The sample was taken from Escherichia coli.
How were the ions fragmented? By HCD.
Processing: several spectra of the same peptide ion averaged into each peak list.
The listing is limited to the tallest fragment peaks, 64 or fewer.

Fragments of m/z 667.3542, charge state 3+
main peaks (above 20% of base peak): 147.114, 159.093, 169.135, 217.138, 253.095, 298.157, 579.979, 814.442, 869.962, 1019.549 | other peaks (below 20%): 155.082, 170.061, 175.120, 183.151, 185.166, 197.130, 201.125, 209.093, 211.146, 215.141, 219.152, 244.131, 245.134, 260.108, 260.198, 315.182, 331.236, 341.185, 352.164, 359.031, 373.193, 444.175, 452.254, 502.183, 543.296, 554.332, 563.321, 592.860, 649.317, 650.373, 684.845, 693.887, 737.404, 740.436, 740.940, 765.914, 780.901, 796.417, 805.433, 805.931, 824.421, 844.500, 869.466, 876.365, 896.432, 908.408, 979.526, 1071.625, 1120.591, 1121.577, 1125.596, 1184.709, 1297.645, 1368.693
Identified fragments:
147.114,y1
155.082,internal PG
217.138,a2
245.134,b2
260.108,internal MQ
260.198,y2
331.236,y3
373.193,b3
444.175,internal PGSSD
543.296,y15^3+
592.860,y10^2+
650.373,y11^2+
693.887,y12^2+
737.404,y13^2+
765.914,y14^2+
805.433,y15-H2O^2+
805.931,y15-NH3^2+
814.442,y15^2+
844.500,y7
869.466,y16-H2O^2+
869.962,y16-NH3^2+
1071.625,y9
1184.709,y10
Peptide candidates:
1. LMQPGSSDINLERVEALK 99%
Modifications: none
Calculated mass: 1999.0408 Da
Bonds covered: 12 of 17
Protein match: Negative regulator of flagellin synthesis (flgM, P0AEM4)
Position in protein: 50-67
Protein's organism: Escherichia coli
Stretches of unproven order: L1-M2, N10-L11, E12-E15